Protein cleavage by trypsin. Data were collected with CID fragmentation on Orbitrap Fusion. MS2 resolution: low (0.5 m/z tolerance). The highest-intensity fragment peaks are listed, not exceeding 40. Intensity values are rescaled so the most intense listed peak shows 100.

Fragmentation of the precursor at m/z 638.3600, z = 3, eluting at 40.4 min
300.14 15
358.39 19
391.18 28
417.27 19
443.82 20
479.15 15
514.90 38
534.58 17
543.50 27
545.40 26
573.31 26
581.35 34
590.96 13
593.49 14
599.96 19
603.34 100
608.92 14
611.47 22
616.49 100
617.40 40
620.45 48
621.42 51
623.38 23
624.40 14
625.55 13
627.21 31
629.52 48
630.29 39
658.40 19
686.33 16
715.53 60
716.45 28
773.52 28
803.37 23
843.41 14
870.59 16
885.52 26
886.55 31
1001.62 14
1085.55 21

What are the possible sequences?
  RLMQEAGGNAGLVAKIER - 99%

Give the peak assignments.
| m/z | ion |
|---|---|
| 358.39 | y6^2 |
| 417.27 | y3 |
| 479.15 | y9^2 or b9^2 |
| 514.90 | b10^2 |
| 543.50 | b11^2 |
| 545.40 | y4 |
| 590.96 | b12-H2O^2 |
| 599.96 | b12^2 |
| 616.49 | y5 |
| 617.40 | y5 isotope |
| 658.40 | b5 |
| 715.53 | y6 |
| 716.45 | y6 isotope |
| 843.41 | b8 |
| 885.52 | y8 |
| 1085.55 | b11 |

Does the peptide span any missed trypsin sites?
Missed sites: 2, after R1 and K15.

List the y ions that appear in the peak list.
y3, y4, y5, y6 and y8.